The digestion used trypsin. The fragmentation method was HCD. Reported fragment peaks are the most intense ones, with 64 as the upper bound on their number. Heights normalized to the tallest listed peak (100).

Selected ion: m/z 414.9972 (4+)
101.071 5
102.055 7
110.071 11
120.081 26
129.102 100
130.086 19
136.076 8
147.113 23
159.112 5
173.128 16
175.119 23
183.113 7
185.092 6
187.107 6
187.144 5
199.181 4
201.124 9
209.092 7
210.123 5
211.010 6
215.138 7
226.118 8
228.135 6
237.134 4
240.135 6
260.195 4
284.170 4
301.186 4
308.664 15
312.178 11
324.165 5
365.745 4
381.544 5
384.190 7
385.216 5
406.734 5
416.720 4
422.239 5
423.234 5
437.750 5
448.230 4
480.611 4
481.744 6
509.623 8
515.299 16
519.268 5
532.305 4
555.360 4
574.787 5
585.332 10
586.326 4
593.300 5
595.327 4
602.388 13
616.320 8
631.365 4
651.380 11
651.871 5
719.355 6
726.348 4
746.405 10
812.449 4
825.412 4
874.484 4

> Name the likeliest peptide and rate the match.
INKLNSIKDVEQKK (confidence 0.99)

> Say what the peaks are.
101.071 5 immonium Q
102.055 7 immonium E
110.071 11 ?
120.081 26 ?
129.102 100 y1-H2O
130.086 19 y1-NH3
136.076 8 ?
147.113 23 y1
159.112 5 ?
173.128 16 ?
175.119 23 ?
183.113 7 ?
185.092 6 ?
187.107 6 ?
187.144 5 ?
199.181 4 ?
201.124 9 ?
209.092 7 ?
210.123 5 b2-H2O
211.010 6 ?
215.138 7 ?
226.118 8 ?
228.135 6 b2
237.134 4 ?
240.135 6 ?
260.195 4 ?
284.170 4 ?
301.186 4 ?
308.664 15 ?
312.178 11 ?
324.165 5 ?
365.745 4 ?
381.544 5 ?
384.190 7 ?
385.216 5 ?
406.734 5 ?
416.720 4 ?
422.239 5 ?
423.234 5 ?
437.750 5 y7++
448.230 4 ?
480.611 4 ?
481.744 6 ?
509.623 8 ?
515.299 16 y13+++
519.268 5 ?
532.305 4 y4
555.360 4 ?
574.787 5 ?
585.332 10 ?
586.326 4 y10-NH3++
593.300 5 ?
595.327 4 ?
602.388 13 ?
616.320 8 ?
631.365 4 y5
651.380 11 y11++
651.871 5 ?
719.355 6 ?
726.348 4 ?
746.405 10 y6
812.449 4 ?
825.412 4 ?
874.484 4 y7

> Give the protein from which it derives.
ATP-binding cassette sub-family E member 1 (ABCE1, P61221), residues 577 to 590.

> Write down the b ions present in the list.
b2.